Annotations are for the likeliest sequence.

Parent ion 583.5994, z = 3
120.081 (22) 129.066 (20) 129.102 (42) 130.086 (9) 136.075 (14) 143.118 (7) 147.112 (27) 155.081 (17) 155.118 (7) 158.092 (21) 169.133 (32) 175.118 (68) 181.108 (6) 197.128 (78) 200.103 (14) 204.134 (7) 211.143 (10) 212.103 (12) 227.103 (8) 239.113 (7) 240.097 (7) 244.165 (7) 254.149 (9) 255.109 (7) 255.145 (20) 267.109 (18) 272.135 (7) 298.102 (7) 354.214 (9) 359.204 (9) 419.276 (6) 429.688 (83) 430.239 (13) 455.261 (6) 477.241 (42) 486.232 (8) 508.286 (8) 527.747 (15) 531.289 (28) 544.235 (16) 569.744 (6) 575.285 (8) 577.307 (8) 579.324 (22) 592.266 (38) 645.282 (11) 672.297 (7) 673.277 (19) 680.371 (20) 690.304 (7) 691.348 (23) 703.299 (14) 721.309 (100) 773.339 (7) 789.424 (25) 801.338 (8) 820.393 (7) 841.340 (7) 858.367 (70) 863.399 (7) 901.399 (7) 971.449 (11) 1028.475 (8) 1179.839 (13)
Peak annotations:
120.08 → Imm-F
158.09 → y1-17
175.12 → y1
255.15 → y2-17
359.20 → y3
430.24 → y4
544.24 → b4
577.31 → y5
645.28 → a5
673.28 → b5
691.35 → y7
773.34 → a6
801.34 → b6
820.39 → y8
Candidates:
1. REEEEQQEGGFASPR, probability 99%
Molecular formula: C71H109N23O29 | Theoretical neutral mass: 1747.7762 Da | Error: +0.1 ppm | Explained intensity: 21% | Bond coverage: 9 of 14 | Organism: Homo sapiens

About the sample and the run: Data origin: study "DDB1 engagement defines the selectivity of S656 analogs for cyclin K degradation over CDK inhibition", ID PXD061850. The sample comes from Homo sapiens. Sample details: strain: OCI-AML5; material: cells. Digestion was done with trypsin. Acquisition: HCD on Q Exactive HF.